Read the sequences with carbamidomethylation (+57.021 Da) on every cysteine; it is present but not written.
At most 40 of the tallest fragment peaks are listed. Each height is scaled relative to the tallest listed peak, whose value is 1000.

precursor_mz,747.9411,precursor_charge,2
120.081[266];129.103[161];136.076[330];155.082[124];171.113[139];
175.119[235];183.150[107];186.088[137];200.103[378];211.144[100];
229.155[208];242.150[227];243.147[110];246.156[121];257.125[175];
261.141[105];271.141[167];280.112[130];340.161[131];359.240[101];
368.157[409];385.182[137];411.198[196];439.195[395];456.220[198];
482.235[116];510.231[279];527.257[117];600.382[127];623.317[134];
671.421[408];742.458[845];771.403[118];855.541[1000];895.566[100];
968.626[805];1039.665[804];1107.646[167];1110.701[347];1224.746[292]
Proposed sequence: AGAANAALLAAQILAR 99%
Mods: none | Monoisotopic mass: 1493.8678 Da | Precursor error: -0.1 ppm | Backbone bonds with an ion: 12 of 15 | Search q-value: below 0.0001 | Source protein: N5-carboxyaminoimidazole ribonucleotide mutase (purE, A0A6L9JJZ8) | Precursor neutral mass: 1493.868 Da | Residues the ladder does not order: A1-A3, Q12-I13
Labelled peaks:
y1 175.12
internal AN 186.09
b3 200.10
internal QI 242.15
a4 243.15
y2 246.16
internal AAN 257.13
b4 271.14
y3 359.24
b5-17 368.16
b5 385.18
b6-17 439.20
b6 456.22
b7-17 510.23
b7 527.26
y5 600.38
b8-17 623.32
y6 671.42
y7 742.46
y8 855.54
y9 968.63
y10 1039.67
y11 1110.70
y12 1224.75

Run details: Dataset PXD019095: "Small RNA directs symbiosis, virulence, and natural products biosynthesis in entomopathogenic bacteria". This one is from Photorhabdus laumondii. The enzyme used for digestion was trypsin. The experiment used Q Exactive as its mass spectrometer.